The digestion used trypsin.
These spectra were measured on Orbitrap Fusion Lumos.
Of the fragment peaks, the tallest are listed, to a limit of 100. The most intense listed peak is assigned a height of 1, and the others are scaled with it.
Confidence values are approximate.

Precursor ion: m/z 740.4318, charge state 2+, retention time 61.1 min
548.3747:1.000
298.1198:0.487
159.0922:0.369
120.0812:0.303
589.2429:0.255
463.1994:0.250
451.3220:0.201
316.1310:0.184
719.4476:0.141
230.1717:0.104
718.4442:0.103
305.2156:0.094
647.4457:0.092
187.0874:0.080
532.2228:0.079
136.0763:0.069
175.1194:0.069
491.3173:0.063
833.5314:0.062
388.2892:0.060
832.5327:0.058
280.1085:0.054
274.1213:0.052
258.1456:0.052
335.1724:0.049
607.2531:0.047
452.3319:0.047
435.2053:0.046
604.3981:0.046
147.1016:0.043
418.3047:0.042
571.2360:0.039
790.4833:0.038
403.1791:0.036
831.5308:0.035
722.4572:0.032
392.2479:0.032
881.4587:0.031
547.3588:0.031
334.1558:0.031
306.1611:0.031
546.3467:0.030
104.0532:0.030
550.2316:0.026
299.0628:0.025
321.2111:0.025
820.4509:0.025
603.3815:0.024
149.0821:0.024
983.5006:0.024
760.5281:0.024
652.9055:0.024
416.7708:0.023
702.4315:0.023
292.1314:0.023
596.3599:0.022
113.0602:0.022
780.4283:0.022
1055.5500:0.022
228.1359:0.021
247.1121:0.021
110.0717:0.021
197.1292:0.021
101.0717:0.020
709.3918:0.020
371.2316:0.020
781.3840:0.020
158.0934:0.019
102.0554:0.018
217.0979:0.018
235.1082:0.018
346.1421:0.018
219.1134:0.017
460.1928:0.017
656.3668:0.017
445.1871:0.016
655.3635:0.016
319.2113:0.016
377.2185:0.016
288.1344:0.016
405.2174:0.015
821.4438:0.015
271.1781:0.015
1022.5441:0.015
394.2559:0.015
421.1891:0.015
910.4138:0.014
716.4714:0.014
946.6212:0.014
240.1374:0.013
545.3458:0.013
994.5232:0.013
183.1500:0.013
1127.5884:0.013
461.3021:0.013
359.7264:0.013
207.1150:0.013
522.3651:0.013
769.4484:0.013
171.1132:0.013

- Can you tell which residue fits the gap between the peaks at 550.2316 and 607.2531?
  Observed difference: 57.0215. Matching residue: glycine (G). Residue mass: 57.0215.

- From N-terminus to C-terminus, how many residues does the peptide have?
  The peptide is 10 residues long.

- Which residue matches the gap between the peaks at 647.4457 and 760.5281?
  Gap: 113.0824 | Match: leucine or isoleucine (L/I) | Residue mass: 113.0841

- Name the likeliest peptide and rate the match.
  (+42.01)-SWFSGLLVPK(+304.21), almost certain, 99%

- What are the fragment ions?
  a1+ 102.06; imm(F) 120.08; imm(W) 159.09; internal GL 171.11; internal VP 197.13; internal FS-CO 207.12; internal FS-H2O 217.10; internal FS 235.11; internal SGL-H2O 240.14; internal SGL 258.15; internal FSG-H2O 274.12; a2+ 288.13; internal FSG 292.13; b2-H2O+ 298.12; intact tag 305.22; internal WF-CO 306.16; b2+ 316.13; internal WF 334.16; internal SGLL 371.23; internal WFS-H2O 403.18; internal FSGL 405.22; internal WFS 421.19; a3+ 435.21; b3-H2O+ 445.19; y1+ 451.32; b3+ 463.20; b4-H2O+ 532.22; y2+ 548.37; b4+ 550.23; b5-H2O+ 589.24; b5+ 607.25; y3+ 647.45; y4+ 760.53

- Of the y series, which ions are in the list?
  y1, y2, y3 and y4.

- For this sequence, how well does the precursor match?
  The error is +2.2 ppm relative to the theoretical m/z of 740.4302.